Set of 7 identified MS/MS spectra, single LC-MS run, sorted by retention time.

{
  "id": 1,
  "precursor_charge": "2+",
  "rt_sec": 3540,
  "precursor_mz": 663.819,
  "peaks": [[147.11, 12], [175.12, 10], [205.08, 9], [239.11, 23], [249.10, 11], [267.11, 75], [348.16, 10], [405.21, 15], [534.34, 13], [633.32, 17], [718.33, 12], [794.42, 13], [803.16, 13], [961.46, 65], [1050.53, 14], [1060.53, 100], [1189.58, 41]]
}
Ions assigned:
* 175.12 = y(1) +R
* 405.21 = y(3) +TE
* 633.32 = y(5) +ID
* 961.46 = y(9)
* 1060.53 = y(10) +V
* 1189.58 = y(11) +E
* 267.11 = b(2) +HE
* 249.10 = b(2)-H2O
* 348.16 = b(3)-H2O
* 239.11 = a(2)
Best hit: HEVGGVDIDTER
Confidence: 0.99
Other candidates: none
Mods: none
Backbone bonds with an ion: 6 of 11
Protein's organism: Bdellovibrio bacteriovorus

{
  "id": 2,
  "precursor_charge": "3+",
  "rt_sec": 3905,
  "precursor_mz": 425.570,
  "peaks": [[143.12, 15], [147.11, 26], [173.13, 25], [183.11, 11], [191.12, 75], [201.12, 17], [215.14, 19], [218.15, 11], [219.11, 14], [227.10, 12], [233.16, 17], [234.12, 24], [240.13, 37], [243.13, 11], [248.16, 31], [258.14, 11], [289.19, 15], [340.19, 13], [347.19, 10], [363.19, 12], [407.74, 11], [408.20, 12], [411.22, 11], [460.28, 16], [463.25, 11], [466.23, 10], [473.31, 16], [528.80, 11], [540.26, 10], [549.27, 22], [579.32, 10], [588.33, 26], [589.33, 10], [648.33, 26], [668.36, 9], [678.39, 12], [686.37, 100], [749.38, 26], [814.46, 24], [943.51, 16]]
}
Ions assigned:
* 147.11 = y(1) +K
* 347.19 = y(3) +AE
* 460.28 = y(4) +L
* 686.37 = y(6) +PE
* 814.46 = y(7) +K
* 407.74 = y(7)^2+
* 943.51 = y(8) +E
* 528.80 = y(9)^2+ +I
* 219.11 = b(2) +AF
* 589.33 = b(5) +IEK
* 258.14 = y(2)-H2O
* 463.25 = y(8)-H2O^2+
* 191.12 = a(2)
* 215.14 = internal IE-CO
* 227.10 = internal PE
* 243.13 = internal IE
* 340.19 = internal PEL
* 411.22 = internal PELA
* 540.26 = internal PELAE
Best hit: AFIEKPELAEK
Confidence: 0.99
Other candidates: none
Mods: none
Backbone bonds with an ion: 7 of 10
Protein's organism: Bdellovibrio bacteriovorus

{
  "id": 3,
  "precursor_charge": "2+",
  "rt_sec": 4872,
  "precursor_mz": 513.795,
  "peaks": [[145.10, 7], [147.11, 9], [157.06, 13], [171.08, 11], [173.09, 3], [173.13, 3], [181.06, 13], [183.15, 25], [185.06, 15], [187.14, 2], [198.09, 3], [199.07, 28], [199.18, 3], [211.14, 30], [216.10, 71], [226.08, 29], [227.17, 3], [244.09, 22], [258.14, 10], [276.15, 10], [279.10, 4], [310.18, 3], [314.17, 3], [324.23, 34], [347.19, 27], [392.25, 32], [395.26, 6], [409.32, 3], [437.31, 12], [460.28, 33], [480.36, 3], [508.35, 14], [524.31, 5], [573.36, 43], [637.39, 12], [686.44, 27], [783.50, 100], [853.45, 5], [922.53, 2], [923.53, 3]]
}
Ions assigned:
* 147.11 = y(1) +K
* 276.15 = y(2) +E
* 347.19 = y(3) +A
* 460.28 = y(4) +L
* 573.36 = y(5) +L
* 686.44 = y(6) +L
* 783.50 = y(7) +P
* 392.25 = y(7)^2+
* 244.09 = b(2) +NE
* 258.14 = y(2)-H2O
* 226.08 = b(2)-H2O
* 216.10 = a(2)
* 183.15 = internal PL-CO
* 199.18 = internal LL-CO
* 211.14 = internal PL
* 227.17 = internal LL
* 314.17 = internal LAE
* 324.23 = internal PLL
* 437.31 = internal PLLL
* 508.35 = internal PLLLA
* 637.39 = internal PLLLAE
Best hit: NEPLLLAEK
Confidence: 0.99
Other candidates: none
Mods: none
Backbone bonds with an ion: 7 of 8
Protein's organism: Bdellovibrio bacteriovorus

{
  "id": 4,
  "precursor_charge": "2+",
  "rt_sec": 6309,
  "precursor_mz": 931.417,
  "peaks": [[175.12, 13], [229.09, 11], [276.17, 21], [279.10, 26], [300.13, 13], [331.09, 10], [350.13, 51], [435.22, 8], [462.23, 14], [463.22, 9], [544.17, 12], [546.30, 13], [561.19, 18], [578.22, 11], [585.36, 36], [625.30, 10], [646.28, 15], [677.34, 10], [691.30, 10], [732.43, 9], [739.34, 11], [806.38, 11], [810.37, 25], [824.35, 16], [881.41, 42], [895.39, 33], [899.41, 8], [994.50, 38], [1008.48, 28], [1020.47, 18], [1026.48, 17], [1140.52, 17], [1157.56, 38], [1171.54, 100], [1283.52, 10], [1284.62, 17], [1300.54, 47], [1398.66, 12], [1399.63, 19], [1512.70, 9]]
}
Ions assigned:
* 175.12 = y(1) +R
* 546.30 = y(6)
* 677.34 = y(7) +M
* 806.38 = y(8) +E
* 1026.48 = y(10) +GY
* 1140.52 = y(11) +N
* 1300.54 = y(12) +C(cam)
* 1399.63 = y(13) +V
* 1512.70 = y(14) +L
* 350.13 = b(3) +AYD
* 463.22 = b(4) +L
* 1283.52 = y(12)-NH3
* 691.30 = y(13)-H2O^2+
* 435.22 = a(4)
Best hit: AYDLVC(cam)NGYEMGGGSIR
Confidence: 0.99
Other candidates: none
Mods: carbamidomethylation on C6
Backbone bonds with an ion: 9 of 16
Protein's organism: Bdellovibrio bacteriovorus

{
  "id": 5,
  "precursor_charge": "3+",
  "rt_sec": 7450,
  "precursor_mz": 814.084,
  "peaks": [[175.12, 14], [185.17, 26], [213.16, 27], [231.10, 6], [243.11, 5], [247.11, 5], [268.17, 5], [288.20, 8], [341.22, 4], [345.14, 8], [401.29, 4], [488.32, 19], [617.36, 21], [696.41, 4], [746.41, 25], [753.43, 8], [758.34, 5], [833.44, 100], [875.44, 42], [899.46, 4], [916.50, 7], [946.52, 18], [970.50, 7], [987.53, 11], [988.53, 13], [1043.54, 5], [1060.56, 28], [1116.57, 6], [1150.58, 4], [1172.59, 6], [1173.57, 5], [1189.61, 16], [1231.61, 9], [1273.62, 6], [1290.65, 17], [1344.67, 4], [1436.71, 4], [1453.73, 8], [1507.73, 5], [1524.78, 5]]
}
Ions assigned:
* 175.12 = y(1) +R
* 288.20 = y(2) +L
* 401.29 = y(3) +L
* 488.32 = y(4) +S
* 617.36 = y(5) +E
* 746.41 = y(6) +E
* 833.44 = y(7) +S
* 946.52 = y(8) +L
* 1060.56 = y(9) +N
* 1189.61 = y(10) +E
* 1290.65 = y(11) +T
* 1453.73 = y(12) +Y
* 213.16 = b(2) +VI
* 696.41 = b(7)
* 753.43 = b(8) +G
* 916.50 = b(9) +Y
* 987.53 = b(10) +A
* 1150.58 = b(11) +Y
* 1043.54 = y(9)-NH3
* 1273.62 = y(11)-NH3
* 1507.73 = y(13)-NH3
* 899.46 = b(9)-NH3
* 970.50 = b(10)-NH3
* 185.17 = a(2)
* 231.10 = internal TE
* 243.11 = internal NQ
* 345.14 = internal TEN
* 988.53 = b(10) isotope
Best hit: VILGANQGYAYTENLSEESLLR
Confidence: 0.99
Other candidates: none
Mods: none
Backbone bonds with an ion: 16 of 21
Protein's organism: Bdellovibrio bacteriovorus

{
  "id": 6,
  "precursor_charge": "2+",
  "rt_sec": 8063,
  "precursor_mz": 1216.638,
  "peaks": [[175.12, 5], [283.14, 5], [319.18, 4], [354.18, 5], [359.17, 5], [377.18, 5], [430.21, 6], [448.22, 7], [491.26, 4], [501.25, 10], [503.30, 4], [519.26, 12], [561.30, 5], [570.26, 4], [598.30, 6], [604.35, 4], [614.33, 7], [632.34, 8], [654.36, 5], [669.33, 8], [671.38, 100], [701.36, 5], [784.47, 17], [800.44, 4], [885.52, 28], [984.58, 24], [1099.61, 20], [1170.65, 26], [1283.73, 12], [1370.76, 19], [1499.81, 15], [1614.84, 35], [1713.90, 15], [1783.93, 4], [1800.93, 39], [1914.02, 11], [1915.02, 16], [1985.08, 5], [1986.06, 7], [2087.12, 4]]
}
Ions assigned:
* 175.12 = y(1) +R
* 503.30 = y(4) +NLT
* 671.38 = y(6) +PA
* 784.47 = y(7) +L
* 885.52 = y(8) +T
* 984.58 = y(9) +V
* 1099.61 = y(10) +D
* 1170.65 = y(11) +A
* 1283.73 = y(12) +L
* 1370.76 = y(13) +S
* 1499.81 = y(14) +E
* 1614.84 = y(15) +D
* 1713.90 = y(16) +V
* 1800.93 = y(17) +S
* 1914.02 = y(18) +L
* 448.22 = b(5)
* 519.26 = b(6) +A
* 632.34 = b(7) +L
* 654.36 = y(6)-NH3
* 430.21 = b(5)-H2O
* 501.25 = b(6)-H2O
* 614.33 = b(7)-H2O
* 701.36 = b(8)-H2O
* 800.44 = b(9)-H2O
* 491.26 = a(6)
* 604.35 = a(7)
* 283.14 = internal PAN
* 377.18 = internal AGFT
* 1915.02 = y(18) isotope
Best hit: AAGFTALSVDESLADVTLPANLTR
Confidence: 0.99
Other candidates: none
Mods: none
Backbone bonds with an ion: 16 of 23
Protein's organism: Bdellovibrio bacteriovorus

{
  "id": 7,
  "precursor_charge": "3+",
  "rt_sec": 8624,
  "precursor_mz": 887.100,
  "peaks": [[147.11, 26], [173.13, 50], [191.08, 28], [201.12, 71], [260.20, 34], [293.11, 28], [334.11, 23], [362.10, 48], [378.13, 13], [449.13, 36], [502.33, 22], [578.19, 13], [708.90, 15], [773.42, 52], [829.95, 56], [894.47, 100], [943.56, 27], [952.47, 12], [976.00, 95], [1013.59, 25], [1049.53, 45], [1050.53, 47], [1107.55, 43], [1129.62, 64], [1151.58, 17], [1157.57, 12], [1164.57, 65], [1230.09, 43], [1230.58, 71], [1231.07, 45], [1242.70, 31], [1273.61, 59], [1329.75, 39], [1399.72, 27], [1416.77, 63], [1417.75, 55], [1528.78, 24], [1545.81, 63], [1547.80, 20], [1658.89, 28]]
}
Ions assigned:
* 147.11 = y(1) +K
* 260.20 = y(2) +L
* 502.33 = y(4) +EL
* 943.56 = y(8)
* 1129.62 = y(10) +GE
* 1242.70 = y(11) +L
* 1329.75 = y(12) +S
* 1416.77 = y(13) +S
* 708.90 = y(13)^2+
* 1545.81 = y(14) +E
* 773.42 = y(14)^2+
* 1658.89 = y(15) +I
* 829.95 = y(15)^2+
* 894.47 = y(16)^2+ +E
* 976.00 = y(17)^2+ +Y
* 1049.53 = y(18)^2+ +F
* 1164.57 = y(20)^2+ +DD
* 1230.09 = y(21)^2+ +M
* 1273.61 = y(22)^2+ +S
* 201.12 = b(2) +IS
* 1399.72 = y(13)-NH3
* 1528.78 = y(14)-NH3
* 173.13 = a(2)
* 293.11 = internal YE
* 334.11 = internal SMD
* 362.10 = internal MDD
* 378.13 = internal DDF
* 449.13 = internal SMDD
* 1230.58 = y(21)^2+ isotope
Best hit: ISMDDFYEIESSLGEAVRDELLK
Confidence: 0.99
Other candidates: none
Mods: none
Backbone bonds with an ion: 16 of 22
Protein's organism: Bdellovibrio bacteriovorus

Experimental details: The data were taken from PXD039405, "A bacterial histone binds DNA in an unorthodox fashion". The sample: organism: Bdellovibrio bacteriovorus; material: cells; extract: whole cell extract; method: Q Exactive, HCD, 120 min gradient. The peptides come from proteins digested with trypsin. Fragmentation used: HCD.